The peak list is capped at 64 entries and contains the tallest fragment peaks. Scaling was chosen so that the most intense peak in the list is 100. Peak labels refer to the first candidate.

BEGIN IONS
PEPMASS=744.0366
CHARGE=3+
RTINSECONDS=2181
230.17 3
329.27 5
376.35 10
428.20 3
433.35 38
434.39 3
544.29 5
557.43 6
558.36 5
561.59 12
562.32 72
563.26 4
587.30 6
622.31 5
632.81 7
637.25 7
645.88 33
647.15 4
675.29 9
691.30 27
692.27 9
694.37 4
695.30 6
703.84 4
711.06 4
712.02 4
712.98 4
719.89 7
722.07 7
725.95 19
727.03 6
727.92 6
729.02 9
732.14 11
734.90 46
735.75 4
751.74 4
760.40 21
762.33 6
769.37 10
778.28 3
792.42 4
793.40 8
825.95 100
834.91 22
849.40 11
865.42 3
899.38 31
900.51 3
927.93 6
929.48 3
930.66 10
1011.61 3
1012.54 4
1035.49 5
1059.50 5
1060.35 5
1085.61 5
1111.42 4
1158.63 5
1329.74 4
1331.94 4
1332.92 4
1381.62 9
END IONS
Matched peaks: y1 at 376.35 | y2 at 433.35 | y3 at 562.32 | y4 at 675.29 | y5 at 762.33 | y6 at 849.40 | b1 at 329.27 | b7 at 1035.49 | b8^2 at 561.59 | b10 at 1381.62 | b10^2 at 691.30 | b11^2 at 734.90 | b12^2 at 778.28 | b13^2 at 834.91 | b14^2 at 899.38 | b15^2 at 927.93 | y3-H2O at 544.29 | y7-H2O at 930.66 | b9-H2O^2 at 632.81 | b11-H2O^2 at 725.95 | b12-H2O^2 at 769.37 | b13-H2O^2 at 825.95 | y2 M+1 at 434.39 | y3 M+1 at 563.26
Ranking: {"(tmt)-VEGMTC(cam)QSC(cam)VSSIEGK(tmt)": "99%"}
Backbone bonds with an ion: 9 of 15; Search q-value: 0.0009; Protein: Copper-transporting ATPase 2 (Atp7b, Q64446); Position in protein: 159-174; Species: Mus musculus; Neutral mass: 2229.088 Da; Order not shown by the fragments: E2-Q7, C9-V10

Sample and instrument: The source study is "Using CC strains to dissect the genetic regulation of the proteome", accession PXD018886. The sample originates from Mus musculus. Recorded for this sample: material: liver; strain: Collaborative Cross inbred strains (mixed); mixed: 10 Collaborative Cross mice of both sexes plus pooled reference channel. Cleavage enzyme: trypsin. Acquired on Orbitrap Fusion Lumos with CID. Low-resolution MS/MS; allow 0.5 m/z on fragment masses.